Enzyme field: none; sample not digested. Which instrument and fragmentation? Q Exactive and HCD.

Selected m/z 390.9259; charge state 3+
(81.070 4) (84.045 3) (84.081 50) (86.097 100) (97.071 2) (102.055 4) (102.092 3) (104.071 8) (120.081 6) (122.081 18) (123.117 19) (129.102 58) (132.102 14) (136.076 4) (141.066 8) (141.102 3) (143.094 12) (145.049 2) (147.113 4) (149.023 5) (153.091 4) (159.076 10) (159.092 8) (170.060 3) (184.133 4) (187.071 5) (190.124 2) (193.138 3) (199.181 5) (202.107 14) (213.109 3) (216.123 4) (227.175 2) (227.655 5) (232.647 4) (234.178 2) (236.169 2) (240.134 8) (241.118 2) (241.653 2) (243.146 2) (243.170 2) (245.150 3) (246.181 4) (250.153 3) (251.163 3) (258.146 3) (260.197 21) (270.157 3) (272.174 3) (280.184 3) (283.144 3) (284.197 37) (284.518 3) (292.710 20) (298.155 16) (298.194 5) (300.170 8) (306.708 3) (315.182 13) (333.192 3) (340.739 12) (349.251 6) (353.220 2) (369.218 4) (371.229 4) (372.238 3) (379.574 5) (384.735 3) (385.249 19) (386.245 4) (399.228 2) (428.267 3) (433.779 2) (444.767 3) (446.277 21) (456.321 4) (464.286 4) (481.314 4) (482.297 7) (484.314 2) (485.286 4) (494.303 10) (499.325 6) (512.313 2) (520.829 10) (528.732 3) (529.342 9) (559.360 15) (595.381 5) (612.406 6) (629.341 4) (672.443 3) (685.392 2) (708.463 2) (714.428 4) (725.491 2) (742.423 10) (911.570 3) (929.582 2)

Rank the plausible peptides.
KEKLIIWKI
Match probability: 0.99
Other possibilities: none

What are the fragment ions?
y1+: 132.102
y2+: 260.197
y3+: 446.277
y4+: 559.360
y4++: 280.184
y5+: 672.443
b2+: 258.146
b3+: 386.245
b4+: 499.325
b5+: 612.406
b5++: 306.708
b6+: 725.491
b7+: 911.570
y2-NH3+: 243.170
y3-H2O+: 428.267
b2-H2O+: 240.134
b2-NH3+: 241.118
b3-NH3+: 369.218
b4-H2O+: 481.314
b4-NH3+: 482.297
b4-NH3++: 241.653
b5-NH3+: 595.381
b5-NH3++: 298.194
b6-NH3+: 708.463
parent-NH3+++: 385.249
internal-EKL-H2O: 353.220
internal-EKL: 371.229
internal-EKLI: 484.314
Imm-E-H2O: 84.045
Imm-K-NH3: 84.081
Imm-L/I: 86.097
Imm-E: 102.055
Imm-W: 159.092

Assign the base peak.
The peak at m/z 86.097 is the ion Imm-L/I, which here means the immonium ion of leucine or isoleucine.

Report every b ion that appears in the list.
b2, b3, b4, b5, b6 and b7.